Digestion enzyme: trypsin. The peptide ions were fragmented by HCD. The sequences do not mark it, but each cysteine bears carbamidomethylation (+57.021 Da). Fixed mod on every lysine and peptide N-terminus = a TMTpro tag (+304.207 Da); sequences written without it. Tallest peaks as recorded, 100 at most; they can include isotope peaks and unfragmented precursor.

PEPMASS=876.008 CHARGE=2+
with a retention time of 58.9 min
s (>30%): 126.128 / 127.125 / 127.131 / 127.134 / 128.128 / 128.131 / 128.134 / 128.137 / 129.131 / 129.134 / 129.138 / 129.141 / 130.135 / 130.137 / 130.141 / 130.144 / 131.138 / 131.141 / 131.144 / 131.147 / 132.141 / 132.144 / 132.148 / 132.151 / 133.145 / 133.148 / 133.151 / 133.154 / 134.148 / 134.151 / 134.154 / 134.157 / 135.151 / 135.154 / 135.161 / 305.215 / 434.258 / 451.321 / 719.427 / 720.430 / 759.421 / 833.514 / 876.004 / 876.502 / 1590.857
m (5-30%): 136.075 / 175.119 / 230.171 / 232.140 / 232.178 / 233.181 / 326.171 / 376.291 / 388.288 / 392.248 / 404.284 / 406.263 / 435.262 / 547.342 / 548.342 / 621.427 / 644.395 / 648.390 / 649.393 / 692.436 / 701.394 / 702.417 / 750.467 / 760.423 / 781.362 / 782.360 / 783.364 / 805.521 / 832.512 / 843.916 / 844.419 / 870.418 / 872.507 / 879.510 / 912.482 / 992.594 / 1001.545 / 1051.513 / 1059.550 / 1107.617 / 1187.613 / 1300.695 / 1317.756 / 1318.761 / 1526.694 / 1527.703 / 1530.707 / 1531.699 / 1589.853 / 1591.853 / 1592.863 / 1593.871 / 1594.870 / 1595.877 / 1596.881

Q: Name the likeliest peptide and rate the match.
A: EPIDIEEGIK (prob. 0.99)

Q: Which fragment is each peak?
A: [(434.258, "b_1"), (129.141, "reporter"), (134.148, "reporter"), (130.141, "reporter"), (132.141, "reporter"), (133.145, "reporter"), (130.144, "reporter"), (128.134, "reporter"), (131.141, "reporter"), (130.135, "reporter"), (132.148, "reporter"), (131.147, "reporter"), (128.137, "reporter"), (132.144, "reporter"), (133.154, "reporter"), (127.131, "reporter"), (127.125, "reporter"), (130.137, "reporter"), (134.151, "reporter"), (126.128, "reporter"), (133.151, "reporter"), (129.131, "reporter"), (132.151, "reporter"), (131.144, "reporter"), (128.128, "reporter"), (129.138, "reporter"), (133.148, "reporter"), (128.131, "reporter"), (451.321, "y_1"), (135.151, "reporter"), (127.134, "reporter"), (129.134, "reporter"), (131.138, "reporter"), (134.154, "reporter"), (135.161, "reporter"), (135.154, "reporter"), (134.157, "reporter"), (876.004, "precursor²⁺"), (759.421, "b_4"), (876.502, "precursor²⁺ 13C"), (305.215, "cleaved tag"), (1317.756, "y_9"), (621.427, "y_3"), (406.263, "a_1"), (992.594, "y_6"), (435.262, "b_1 13C"), (879.510, "y_5"), (750.467, "y_4"), (1318.761, "y_9 13C"), (760.423, "b_4 13C"), (1001.545, "b_6"), (326.171, "internal PID"), (1107.617, "y_7"), (644.395, "b_3"), (1187.613, "b_8"), (872.507, "b_5"), (1300.695, "b_9")]

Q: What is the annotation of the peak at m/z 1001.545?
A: Ion: b_6. m/z: 1001.545. Corresponds to the first 6 residues (EPIDIE), charge 1+.

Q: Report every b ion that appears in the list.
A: b1, b3, b4, b5, b6, b8 and b9.

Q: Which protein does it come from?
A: Succinate--CoA ligase [ADP-forming] subunit beta, mitochondrial (SUCLA2, Q9P2R7), residues 206 to 215.

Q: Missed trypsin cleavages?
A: Missed sites: 0.